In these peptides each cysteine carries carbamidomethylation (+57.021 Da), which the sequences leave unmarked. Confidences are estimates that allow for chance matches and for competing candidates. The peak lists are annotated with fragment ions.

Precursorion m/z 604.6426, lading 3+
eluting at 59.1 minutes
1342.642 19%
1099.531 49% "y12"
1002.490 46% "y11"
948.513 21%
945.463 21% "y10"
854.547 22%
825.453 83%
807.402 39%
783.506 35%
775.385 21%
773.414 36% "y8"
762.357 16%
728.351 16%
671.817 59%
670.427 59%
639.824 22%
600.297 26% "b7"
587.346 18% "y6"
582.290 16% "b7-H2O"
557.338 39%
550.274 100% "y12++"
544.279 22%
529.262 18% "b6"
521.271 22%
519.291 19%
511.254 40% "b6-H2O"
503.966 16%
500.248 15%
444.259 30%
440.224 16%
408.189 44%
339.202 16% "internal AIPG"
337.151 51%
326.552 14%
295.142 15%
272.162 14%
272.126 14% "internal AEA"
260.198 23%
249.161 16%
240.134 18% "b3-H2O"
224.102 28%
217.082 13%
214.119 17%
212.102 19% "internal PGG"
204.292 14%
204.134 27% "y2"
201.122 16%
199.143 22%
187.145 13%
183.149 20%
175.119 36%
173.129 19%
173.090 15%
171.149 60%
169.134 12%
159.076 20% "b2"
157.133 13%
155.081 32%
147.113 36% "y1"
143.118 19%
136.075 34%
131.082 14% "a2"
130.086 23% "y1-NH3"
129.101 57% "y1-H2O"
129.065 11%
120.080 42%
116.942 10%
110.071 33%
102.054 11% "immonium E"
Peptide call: ASVAEAAIPGGDGEAAQLGK
P(correct): 99%
Modified residues: none; Precursor error: -0.1 ppm; Bonds covered: 10 of 19; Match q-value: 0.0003; Protein's organism: Toxoplasma gondii; Observed mass: 1810.906 Da; Order not shown by the fragments: A1-S2, V3-A6, G11-D12, G13-E14, A15-L18

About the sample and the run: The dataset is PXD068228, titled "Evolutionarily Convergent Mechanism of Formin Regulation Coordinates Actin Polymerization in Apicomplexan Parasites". The sample is from Toxoplasma gondii ME49. Sample details: strain: ME49; extract: in-gel tryptic digest. Protease used: trypsin. Spectrometer: Orbitrap Eclipse.